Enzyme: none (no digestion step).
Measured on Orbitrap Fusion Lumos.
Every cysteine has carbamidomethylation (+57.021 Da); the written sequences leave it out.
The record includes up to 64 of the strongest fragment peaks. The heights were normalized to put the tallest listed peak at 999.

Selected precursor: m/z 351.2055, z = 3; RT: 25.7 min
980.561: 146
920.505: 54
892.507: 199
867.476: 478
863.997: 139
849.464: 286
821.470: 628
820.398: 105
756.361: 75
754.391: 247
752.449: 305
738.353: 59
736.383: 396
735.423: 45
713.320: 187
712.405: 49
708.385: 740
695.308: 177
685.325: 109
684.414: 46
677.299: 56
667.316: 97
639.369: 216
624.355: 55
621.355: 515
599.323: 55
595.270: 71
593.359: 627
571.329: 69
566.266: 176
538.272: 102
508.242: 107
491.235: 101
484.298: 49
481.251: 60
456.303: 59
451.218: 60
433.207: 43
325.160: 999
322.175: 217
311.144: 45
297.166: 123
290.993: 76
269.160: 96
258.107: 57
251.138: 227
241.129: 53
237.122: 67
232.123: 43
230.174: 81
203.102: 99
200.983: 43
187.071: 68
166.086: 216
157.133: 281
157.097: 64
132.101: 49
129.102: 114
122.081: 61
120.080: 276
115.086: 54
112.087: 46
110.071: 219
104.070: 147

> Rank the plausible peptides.
#1 ALDKRQAHL: 99%

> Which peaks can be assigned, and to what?
immonium H (110.071), immonium R-NH3 (112.087), y1 (132.101), a2 (157.133), y2 (269.160), y5 (624.355), a6 (684.414), b6 (712.405), y6-NH3 (735.423), y6 (752.449), y7-H2O (849.464), y7 (867.476), a8 (892.507), b8 (920.505), y8 (980.561)

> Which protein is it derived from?
Small ribosomal subunit protein eS12 (RPS12, P25398, Homo sapiens), residues 41 to 49.

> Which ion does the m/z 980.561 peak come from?
Assignment for m/z 980.561: y8, i.e. the last 8 residues (LDKRQAHL), charge 1+.

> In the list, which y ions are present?
y1, y2, y5, y6, y7 and y8.